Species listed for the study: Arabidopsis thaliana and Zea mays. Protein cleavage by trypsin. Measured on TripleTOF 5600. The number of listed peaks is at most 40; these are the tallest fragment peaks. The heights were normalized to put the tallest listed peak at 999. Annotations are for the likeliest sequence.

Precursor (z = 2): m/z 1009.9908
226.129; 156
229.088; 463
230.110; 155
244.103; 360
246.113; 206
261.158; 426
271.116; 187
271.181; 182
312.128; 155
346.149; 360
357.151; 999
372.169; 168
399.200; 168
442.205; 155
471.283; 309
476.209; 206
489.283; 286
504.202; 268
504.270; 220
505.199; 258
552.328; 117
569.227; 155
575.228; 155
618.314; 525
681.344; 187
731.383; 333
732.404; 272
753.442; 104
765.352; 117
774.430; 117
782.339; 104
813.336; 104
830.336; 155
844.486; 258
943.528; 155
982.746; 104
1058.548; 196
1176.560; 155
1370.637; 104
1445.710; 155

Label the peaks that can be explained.
229.088	b2
261.158	y2
357.151	b3
399.200	int ANNV
489.283	y4
504.202	b4
575.228	b5
618.314	y5
731.383	y6
830.336	b8-H2O
844.486	y7
943.528	y8

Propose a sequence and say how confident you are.
[+42.0106]-ADQFADSANNVIIEEVNK
Posterior probability: 99%

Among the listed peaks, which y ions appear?
y2, y4, y5, y6, y7 and y8.

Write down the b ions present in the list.
b2, b3, b4 and b5.

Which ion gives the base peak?
m/z 357.151 is b3: the first 3 residues (ADQ), charge 1+.

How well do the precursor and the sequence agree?
The mass error is +3.9 ppm, as the calculated m/z is 1009.9869.